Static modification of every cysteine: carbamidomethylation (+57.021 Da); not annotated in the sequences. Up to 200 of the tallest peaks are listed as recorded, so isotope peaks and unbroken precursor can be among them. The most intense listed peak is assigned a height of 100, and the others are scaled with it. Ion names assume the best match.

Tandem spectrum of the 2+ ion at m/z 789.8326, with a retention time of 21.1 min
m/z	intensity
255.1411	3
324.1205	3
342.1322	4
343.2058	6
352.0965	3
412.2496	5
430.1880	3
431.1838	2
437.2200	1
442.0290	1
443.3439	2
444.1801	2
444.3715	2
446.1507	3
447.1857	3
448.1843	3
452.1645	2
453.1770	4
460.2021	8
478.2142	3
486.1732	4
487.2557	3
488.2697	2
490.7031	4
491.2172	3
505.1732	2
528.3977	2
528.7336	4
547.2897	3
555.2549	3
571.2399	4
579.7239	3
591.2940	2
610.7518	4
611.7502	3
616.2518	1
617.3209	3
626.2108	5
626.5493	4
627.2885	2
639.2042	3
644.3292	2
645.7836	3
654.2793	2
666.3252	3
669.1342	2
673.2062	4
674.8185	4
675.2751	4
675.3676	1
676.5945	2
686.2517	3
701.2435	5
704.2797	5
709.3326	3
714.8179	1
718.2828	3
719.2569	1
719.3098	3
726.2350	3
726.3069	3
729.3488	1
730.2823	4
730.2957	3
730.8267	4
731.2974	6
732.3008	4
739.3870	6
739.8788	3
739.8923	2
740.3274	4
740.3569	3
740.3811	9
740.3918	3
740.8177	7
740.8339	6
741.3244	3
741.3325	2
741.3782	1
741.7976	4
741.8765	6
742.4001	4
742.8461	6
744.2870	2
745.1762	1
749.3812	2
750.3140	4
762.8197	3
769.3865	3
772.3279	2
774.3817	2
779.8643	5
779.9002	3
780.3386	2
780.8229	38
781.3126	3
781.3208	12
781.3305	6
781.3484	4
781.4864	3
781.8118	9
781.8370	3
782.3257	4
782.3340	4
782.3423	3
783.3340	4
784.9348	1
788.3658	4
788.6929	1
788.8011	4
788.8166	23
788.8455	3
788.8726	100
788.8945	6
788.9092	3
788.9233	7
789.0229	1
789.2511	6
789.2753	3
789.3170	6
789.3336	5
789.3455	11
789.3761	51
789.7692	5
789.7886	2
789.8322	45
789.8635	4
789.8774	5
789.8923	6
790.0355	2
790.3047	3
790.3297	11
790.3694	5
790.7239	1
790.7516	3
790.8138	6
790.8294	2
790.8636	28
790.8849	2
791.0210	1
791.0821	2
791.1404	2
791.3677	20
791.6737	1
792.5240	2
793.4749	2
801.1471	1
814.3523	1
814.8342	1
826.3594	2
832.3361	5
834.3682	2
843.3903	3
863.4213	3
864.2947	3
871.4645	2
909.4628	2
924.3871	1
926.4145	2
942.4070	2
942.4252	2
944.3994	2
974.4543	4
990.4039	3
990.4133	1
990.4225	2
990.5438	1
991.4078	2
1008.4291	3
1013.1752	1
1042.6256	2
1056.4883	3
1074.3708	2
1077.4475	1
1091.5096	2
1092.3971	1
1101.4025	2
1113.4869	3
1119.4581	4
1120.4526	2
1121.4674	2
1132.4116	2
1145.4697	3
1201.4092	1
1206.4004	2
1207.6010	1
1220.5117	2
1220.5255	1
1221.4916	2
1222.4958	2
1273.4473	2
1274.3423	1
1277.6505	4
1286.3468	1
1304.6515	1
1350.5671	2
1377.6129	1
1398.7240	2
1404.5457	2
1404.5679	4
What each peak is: 789.8322 -> precursor++; 780.8229 -> precursor-H2O++; 781.3208 -> precursor-H2O++ isotope; 460.2021 -> b4; 343.2058 -> y3; 781.3305 -> precursor-H2O++ isotope; 740.8339 -> precursor-H3PO4++; 832.3361 -> b7-NH3; 571.2399 -> b5-H2O; 675.2751 -> y11++; 1119.4581 -> y9; 610.7518 -> y10++; 342.1322 -> b3-NH3; 255.1411 -> y2-NH3; 491.2172 -> int. TEM[Oxidation]L; 730.2957 -> y6; 487.2557 -> y5; 990.4039 -> y8; 843.3903 -> y7; 718.2828 -> b6-H2O; 781.3126 -> precursor-NH3++; 741.3325 -> precursor-H3PO4++ isotope; 1132.4116 -> b9-NH3; 1220.5117 -> y10; 826.3594 -> y7-NH3; 1404.5457 -> b12; 926.4145 -> y8-CH4SO; 1074.3708 -> b8-H2O; 1120.4526 -> y9 isotope; 1092.3971 -> b8; 719.2569 -> b6-NH3
First choice: QTETEM[Oxidation]LY[Phospho]GSAPR [0.98]
Elemental formula: C62H100N17O27PS
Calculated mass: 1577.6433 Da
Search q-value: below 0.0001
Taxon: Homo sapiens
Order not fixed by the main ion series: Q1-T2, G9-S10, A11-P12

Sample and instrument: The biological source of the sample is Homo sapiens. Sample details: strain: HEK293T; material: cell lysate; extract: TiO2 phosphopeptide enrichment. Peptides were generated by digestion with trypsin.